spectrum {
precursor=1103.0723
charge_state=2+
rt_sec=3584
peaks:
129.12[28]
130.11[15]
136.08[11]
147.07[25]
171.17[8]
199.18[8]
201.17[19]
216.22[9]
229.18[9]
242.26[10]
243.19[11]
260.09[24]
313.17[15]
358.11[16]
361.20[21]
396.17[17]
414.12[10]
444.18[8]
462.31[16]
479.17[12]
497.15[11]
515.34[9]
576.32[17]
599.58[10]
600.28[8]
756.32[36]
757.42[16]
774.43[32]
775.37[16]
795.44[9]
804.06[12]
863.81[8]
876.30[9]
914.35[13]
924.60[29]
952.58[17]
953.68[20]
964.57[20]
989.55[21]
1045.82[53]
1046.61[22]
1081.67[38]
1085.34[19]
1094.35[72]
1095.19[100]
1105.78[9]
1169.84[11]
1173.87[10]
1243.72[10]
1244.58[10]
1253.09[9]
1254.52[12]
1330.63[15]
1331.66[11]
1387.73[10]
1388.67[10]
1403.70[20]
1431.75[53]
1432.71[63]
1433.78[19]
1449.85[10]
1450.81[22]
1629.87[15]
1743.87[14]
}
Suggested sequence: DLEIERPVFGSSTPTNTTIK
P(correct): 99%
Runners-up: none
Mods: none
Calculated mass: 2204.1325 Da
Cleavages seen: 14 of 19
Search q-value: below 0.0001
Identified fragments: y1-H2O = 129.12, y1 = 147.07, a2 = 201.17, b2 = 229.18, y2-NH3 = 243.19, y2 = 260.09, b3 = 358.11, y3 = 361.20, y4-H2O = 444.18, y4 = 462.31, y5 = 576.32, b5 = 600.28, b6 = 756.32, y7 = 774.43, y7 M+1 = 775.37, y17++ or a8 = 924.60, b8 = 952.58, y19++ = 1045.82, b9-H2O = 1081.67, prec-H2O++ = 1094.35, b11 = 1243.72, b12 = 1330.63, b12 M+1 = 1331.66, a13 = 1403.70, b13 = 1431.75, y14-NH3 = 1432.71, y14-NH3 M+1 = 1433.78, y14 = 1449.85, b15 = 1629.87, b16 = 1743.87

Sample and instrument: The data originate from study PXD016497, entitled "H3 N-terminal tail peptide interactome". The biological material was derived from Xenopus laevis. The sample: material: egg extract; extract: biotinylated H3.3 N-terminal tail peptide pull-down, streptavidin beads. Digested with trypsin. The instrument was Orbitrap Fusion, and the fragmentation method was HCD. Fragments were measured at unit resolution, so match them within 0.5 m/z.